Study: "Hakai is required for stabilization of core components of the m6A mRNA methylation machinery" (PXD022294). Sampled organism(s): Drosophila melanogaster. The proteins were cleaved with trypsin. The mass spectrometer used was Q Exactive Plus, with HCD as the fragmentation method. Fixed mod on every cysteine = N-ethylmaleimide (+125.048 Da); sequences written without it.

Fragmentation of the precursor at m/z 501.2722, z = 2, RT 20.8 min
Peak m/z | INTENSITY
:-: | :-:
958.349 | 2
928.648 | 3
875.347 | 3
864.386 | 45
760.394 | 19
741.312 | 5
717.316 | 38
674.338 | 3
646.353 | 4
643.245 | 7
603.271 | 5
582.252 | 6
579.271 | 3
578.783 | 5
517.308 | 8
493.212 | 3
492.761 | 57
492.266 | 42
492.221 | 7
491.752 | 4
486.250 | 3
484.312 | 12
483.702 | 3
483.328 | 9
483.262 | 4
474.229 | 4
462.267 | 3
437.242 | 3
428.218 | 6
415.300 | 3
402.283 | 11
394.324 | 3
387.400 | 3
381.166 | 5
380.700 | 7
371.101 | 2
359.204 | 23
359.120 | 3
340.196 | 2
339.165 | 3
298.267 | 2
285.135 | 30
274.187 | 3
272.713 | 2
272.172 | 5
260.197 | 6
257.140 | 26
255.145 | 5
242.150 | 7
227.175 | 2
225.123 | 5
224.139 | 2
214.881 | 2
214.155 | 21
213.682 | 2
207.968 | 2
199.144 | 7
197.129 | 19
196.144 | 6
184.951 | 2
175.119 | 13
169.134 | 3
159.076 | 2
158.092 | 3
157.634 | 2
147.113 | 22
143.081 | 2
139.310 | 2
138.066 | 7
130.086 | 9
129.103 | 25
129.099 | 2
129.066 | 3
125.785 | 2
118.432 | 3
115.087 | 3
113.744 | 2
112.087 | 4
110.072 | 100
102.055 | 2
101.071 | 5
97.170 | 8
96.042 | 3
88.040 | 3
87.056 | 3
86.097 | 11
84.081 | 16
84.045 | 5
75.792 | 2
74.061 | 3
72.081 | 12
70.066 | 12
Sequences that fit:
  QINEDVRK, 99%
Mods: none | Elemental formula: C41H72N14O15 | Calculated mass: 1000.5302 Da | Error: -0.3 ppm | Share of listed intensity explained: 39% | Bonds covered: 6 of 7 | Source protein: Exocyst complex component 1 (Sec3, Q9VVG4) | Measured neutral mass: 1000.530 Da
Identified fragments: parent-NH3²⁺ at 492.761, parent-H2O²⁺ at 492.266, y1-H2O at 129.103, y1 at 147.113, a2 at 214.155, y6 at 760.394, immonium K-NH3 at 84.081, immonium V at 72.081, immonium L/I at 86.097, y3 at 402.283, y1-NH3 at 130.086, y4 at 517.308, b2 at 242.150, y6²⁺ at 380.700, b7²⁺ at 428.218, b5-H2O at 582.252, a1 at 101.071, immonium E-H2O at 84.045, b2-NH3 at 225.123, immonium R-NH3 at 112.087, y5 at 646.353, internal-NED at 359.120, b3-NH3 at 339.165, y7²⁺ at 437.242, immonium D at 88.040, immonium N at 87.056, immonium E at 102.055, b2-H2O at 224.139
Likely interfering peptide: HFNEDSPR, charge 2, m/z 501.23; its peaks: y1 at 175.119, y2 at 272.172, b2 at 285.135, y3 at 359.204, y4 at 474.229, y5 at 603.271, b5 at 643.245, y6 at 717.316, y7 at 864.386